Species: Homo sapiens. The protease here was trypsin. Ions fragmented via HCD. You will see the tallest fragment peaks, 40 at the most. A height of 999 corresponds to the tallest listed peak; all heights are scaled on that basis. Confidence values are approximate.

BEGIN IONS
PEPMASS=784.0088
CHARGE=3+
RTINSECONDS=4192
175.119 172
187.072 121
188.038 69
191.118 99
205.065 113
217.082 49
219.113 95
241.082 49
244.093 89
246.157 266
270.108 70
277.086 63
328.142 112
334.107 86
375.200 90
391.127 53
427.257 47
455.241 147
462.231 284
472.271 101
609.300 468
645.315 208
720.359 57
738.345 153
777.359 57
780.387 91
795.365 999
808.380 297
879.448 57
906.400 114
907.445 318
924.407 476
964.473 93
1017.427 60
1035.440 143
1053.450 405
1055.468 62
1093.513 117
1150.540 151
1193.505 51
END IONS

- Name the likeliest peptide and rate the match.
  1) AFVHW[+3.9949]YVGEGM[+15.9949]EEGEFSEAR, fairly confident, 90%

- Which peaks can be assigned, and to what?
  {"y(1)": 175.12, "internal-GE": 187.07, "a(2)": 191.12, "internal-GM[+15.9949]": 205.07, "internal-SE": 217.08, "b(2)": 219.11, "internal-GEG": 244.09, "y(2)": 246.16, "internal-M[+15.9949]E": 277.09, "internal-HW[+3.9949]": 328.14, "internal-EGM[+15.9949]": 334.11, "y(3)": 375.20, "internal-GEGM[+15.9949]": 391.13, "b(4)": 455.24, "y(4)": 462.23, "y(5)": 609.30, "b(5)": 645.32, "y(6)": 738.35, "y(7)-18": 777.36, "a(6)": 780.39, "y(7)": 795.37, "b(6)": 808.38, "a(7)": 879.45, "y(8)-18": 906.40, "b(7)": 907.45, "y(8)": 924.41, "b(8)": 964.47, "y(9)-18": 1035.44, "y(9)": 1053.45, "b(9)": 1093.51, "b(10)": 1150.54, "y(11)-64": 1193.51}